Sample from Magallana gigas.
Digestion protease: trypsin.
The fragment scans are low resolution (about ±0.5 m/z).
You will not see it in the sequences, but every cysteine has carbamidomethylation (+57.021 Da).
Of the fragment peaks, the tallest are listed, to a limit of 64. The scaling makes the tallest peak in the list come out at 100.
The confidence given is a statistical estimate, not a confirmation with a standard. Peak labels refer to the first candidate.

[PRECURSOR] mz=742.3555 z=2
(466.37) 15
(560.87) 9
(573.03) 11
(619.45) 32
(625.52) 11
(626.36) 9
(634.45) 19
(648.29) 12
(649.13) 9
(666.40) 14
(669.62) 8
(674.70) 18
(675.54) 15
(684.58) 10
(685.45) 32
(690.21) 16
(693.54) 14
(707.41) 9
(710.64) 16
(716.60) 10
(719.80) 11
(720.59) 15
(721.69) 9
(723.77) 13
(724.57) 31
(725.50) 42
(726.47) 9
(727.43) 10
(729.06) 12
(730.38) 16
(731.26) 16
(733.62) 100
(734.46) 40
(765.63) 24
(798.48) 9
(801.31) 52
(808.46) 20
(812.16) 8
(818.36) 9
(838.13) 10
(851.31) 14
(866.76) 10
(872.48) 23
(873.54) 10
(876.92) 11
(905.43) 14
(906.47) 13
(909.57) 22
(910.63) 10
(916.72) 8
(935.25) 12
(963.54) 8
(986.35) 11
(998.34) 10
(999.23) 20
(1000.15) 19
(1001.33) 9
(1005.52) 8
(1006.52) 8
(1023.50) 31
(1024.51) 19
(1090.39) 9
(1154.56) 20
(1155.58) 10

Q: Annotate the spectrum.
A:
466.37 → y4
634.45 → y11++
693.54 → y6
733.62 → p-H2O++
808.46 → y7
905.43 → b8
909.57 → y8
910.63 → y8 M+1
1005.52 → y9-H2O
1023.50 → y9
1024.51 → y9 M+1
1154.56 → y10
1155.58 → y10 M+1

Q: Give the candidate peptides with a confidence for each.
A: TDIMNTDNITFAK (secure, 99%)

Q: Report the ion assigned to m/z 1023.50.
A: mz=1023.50; ion=y9; description=the last 9 residues (NTDNITFAK), charge 1+

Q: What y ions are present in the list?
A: y4, y6, y7, y8, y9, y10 and y11.

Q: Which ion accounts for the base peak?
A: m/z 733.62 is due to p-H2O++, that is, the whole peptide after loss of water.

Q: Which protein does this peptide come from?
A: PRORP domain-containing protein (A0A8W8I1F3), residues 154 to 166.